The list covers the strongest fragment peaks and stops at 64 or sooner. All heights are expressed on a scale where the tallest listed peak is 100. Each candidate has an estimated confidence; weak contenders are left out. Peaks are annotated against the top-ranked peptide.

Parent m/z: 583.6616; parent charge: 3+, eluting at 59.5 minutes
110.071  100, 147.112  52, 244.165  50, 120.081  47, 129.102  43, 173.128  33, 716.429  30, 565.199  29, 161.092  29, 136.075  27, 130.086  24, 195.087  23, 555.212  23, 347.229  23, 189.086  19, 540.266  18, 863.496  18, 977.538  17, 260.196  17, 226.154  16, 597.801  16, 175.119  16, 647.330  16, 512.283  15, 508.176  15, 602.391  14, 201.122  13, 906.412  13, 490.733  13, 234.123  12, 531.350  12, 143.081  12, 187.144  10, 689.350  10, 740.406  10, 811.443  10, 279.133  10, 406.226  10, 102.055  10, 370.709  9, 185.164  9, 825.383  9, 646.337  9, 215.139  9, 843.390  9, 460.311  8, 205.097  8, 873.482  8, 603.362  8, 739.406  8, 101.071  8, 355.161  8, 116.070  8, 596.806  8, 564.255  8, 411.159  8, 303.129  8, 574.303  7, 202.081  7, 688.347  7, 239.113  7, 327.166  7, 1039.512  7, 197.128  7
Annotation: {"y1 +K": 147.112, "y2 +P": 244.165, "y13^3": 512.283, "b2 +LT": 215.139, "b7": 843.390, "b10^2 +ITH": 597.801, "b11^2 +V": 647.330, "y1-H2O": 129.102, "y1-NH3": 130.086, "y2-H2O": 226.154, "b2-H2O": 197.128, "b7-H2O": 825.383, "b9-H2O": 1039.512, "a2": 187.144, "imm(E)": 102.055, "imm(H)": 110.071, "imm(F)": 120.081}
Peptide call: LTHNEFTITHVIVPK
Certainty: very likely
Modifications: none | Molecular formula: C81H129N21O22 | Calculated monoisotopic mass: 1747.9621 Da | Precursor mass error: +0.5 ppm | Explained intensity: 41% | Protein match: AMSH-like protease (STAMBPL1, Q96FJ0) | Protein positions: 301-315 | Precursor neutral mass: 1747.963 Da | Residues whose order the peaks leave open: L1-T2, H3-T7, I8-H10, I12-V13

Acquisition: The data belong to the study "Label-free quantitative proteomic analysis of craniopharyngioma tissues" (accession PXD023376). Sample source (organism): Homo sapiens. Sample conditions: material: tumor tissue; clinical group: adamantinomatous craniopharyngioma. The peptides come from proteins digested with trypsin. Fragmentation: HCD; instrument: Q Exactive Plus.